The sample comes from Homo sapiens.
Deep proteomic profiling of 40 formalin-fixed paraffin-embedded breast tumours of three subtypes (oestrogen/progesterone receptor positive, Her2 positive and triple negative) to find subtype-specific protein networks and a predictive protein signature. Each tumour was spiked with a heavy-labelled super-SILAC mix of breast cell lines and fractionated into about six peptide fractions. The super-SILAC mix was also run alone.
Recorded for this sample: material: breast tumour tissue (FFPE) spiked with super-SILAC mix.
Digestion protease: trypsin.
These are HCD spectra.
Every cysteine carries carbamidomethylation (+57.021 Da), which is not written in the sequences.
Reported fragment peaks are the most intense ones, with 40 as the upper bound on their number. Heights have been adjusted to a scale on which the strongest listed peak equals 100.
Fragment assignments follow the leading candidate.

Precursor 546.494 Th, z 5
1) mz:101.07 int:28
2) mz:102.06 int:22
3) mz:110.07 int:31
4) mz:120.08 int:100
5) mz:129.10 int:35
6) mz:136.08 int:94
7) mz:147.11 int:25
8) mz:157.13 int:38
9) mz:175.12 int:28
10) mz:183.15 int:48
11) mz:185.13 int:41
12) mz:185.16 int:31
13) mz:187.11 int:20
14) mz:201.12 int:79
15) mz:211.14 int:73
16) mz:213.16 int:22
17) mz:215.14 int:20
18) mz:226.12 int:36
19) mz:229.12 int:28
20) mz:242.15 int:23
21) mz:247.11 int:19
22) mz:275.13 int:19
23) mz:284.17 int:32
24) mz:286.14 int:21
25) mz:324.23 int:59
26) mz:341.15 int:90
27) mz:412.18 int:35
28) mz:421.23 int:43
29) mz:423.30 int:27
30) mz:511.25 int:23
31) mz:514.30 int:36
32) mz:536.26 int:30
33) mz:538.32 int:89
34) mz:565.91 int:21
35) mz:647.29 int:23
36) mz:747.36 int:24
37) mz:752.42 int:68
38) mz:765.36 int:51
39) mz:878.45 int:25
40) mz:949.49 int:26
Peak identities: 147.11 is y1, 284.17 is y2, 421.23 is y3, 536.26 is y4, 765.36 is y6, 878.45 is y7, 949.49 is y8, 211.14 is b2, 324.23 is b3, 423.30 is b4, 538.32 is b5, 752.42 is b7, 129.10 is y1-H2O, 647.29 is y5-NH3, 747.36 is y6-H2O, 183.15 is a2, 157.13 is LA-CO internal, 185.13 is LA internal, 185.16 is LV-CO internal, 201.12 is DL-CO internal, 213.16 is LV internal, 215.14 is LT internal, 226.12 is PQ internal, 229.12 is DL internal, 242.15 is LQ internal, 275.13 is HH internal, 286.14 is DAV internal, 341.15 is PQD internal, 412.18 is PQDA internal, 511.25 is PQDAV internal, 101.07 is Imm-Q, 110.07 is Imm-H, 136.08 is Imm-Y
Best match: PLLVDVDLQYPQDAVLALTQN[Deamidated]HHK
Reliability: 0.98
Theoretical neutral mass: 2727.4232 Da | Backbone bonds with an ion: 12 of 23 | From protein: Inter-alpha-trypsin inhibitor heavy chain H1 (ITIH1, P19827) | Measured neutral mass: 2727.434 Da | Order not fixed by the main ion series: P1-L2, V6-D7, L8-L16, T19-Q20